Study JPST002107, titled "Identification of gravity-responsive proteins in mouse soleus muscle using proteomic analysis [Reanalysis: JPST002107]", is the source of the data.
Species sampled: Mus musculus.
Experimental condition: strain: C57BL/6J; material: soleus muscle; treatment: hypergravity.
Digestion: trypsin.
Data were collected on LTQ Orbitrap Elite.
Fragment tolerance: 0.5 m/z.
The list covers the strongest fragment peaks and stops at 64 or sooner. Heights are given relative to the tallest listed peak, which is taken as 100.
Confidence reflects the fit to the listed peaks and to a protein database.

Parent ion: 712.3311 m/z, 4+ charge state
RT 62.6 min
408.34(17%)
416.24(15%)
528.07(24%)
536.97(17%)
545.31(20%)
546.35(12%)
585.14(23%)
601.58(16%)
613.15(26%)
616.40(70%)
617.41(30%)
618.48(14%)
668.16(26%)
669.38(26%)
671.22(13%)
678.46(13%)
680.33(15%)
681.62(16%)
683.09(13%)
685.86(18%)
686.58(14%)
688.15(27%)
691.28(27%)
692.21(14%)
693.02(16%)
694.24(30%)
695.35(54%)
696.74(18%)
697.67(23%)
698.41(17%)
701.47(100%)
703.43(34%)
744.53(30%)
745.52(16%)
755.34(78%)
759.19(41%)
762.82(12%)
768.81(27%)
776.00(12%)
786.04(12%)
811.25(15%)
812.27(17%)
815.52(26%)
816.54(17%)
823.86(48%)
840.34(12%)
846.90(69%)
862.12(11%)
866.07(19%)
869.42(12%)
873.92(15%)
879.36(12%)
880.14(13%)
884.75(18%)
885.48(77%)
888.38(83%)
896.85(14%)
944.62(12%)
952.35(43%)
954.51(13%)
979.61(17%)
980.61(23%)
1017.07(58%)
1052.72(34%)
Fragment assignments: y3 +LQR = 416.24; y4 +E = 545.31; y5 +A = 616.40; y6 +K = 744.53; y7 +A = 815.52; y8 +E = 944.62; y13++ = 812.27; b4 = 585.14; b5 +L = 698.41; b10++ = 694.24; b11++ +E = 759.19; b14++ +EEQ = 952.35; b5-H2O = 680.33; b6 or b19+++ = 811.25; y5 isotope = 617.41; y6 isotope = 745.52; y7 isotope = 816.54
Rank 1: [+57.0215]-HDC[+57.0215]DLLREQYEEEQEAKAELQR
Posterior probability: 35%
Lower-ranked matches: H[+57.0215]DC[+57.0215]DLLREQYEEEQEAKAELQR, probability 20%; HDC[+57.0215]D[+57.0215]LLREQYEEEQEAKAELQR, probability 15%; HD[+57.0215]C[+57.0215]DLLREQYEEEQEAKAELQR, probability 15%
Precursor neutral mass: 2845.295 Da